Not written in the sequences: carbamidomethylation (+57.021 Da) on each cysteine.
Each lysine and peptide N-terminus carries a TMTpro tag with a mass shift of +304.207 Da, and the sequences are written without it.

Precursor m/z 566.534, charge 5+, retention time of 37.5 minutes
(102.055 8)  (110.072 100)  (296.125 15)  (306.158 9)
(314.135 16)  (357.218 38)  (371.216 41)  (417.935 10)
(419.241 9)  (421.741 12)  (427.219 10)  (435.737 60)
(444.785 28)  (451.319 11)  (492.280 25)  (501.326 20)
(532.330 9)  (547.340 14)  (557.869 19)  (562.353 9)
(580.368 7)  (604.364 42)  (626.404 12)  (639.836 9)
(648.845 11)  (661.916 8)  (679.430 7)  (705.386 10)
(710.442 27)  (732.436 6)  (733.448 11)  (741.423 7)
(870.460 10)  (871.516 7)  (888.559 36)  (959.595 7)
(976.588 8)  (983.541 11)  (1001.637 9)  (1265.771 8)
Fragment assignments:
y5 888.56
y5^2 444.79
y6 1001.64
y6^2 501.33
y7^2 557.87
y8^2 626.40
y8^3 417.94
y9^2 661.92
y10^2 710.44
b2 547.34
b3 604.36
b4 741.42
b4^2 371.22
b5 870.46
b5^2 435.74
b6 983.54
b6^2 492.28
b9^2 648.85
b10^2 705.39
b9-18^2 639.84
PSE-18 internal 296.13
PAH internal 306.16
PSE internal 314.14
LPAH internal 419.24
ELPS internal 427.22
Imm-E 102.06
Imm-H 110.07
Possible peptides:
* LEGHELPSELPAHLLPPSKR | 0.99
Modified residues: only the fixed ones; Molecular formula: C116[13C]14H212N30[15N]4O35; Cleavages seen: 12 of 19; Organism: Mus musculus; Measured neutral mass: 2827.634 Da; Residues whose order the peaks leave open: L1-E2, P7-E9, P16-R20

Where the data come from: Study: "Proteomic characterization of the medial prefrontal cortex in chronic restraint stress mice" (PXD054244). Species of origin: Mus musculus. Experimental condition: material: medial prefrontal cortex. Digested with trypsin. Measured on Orbitrap Fusion Lumos.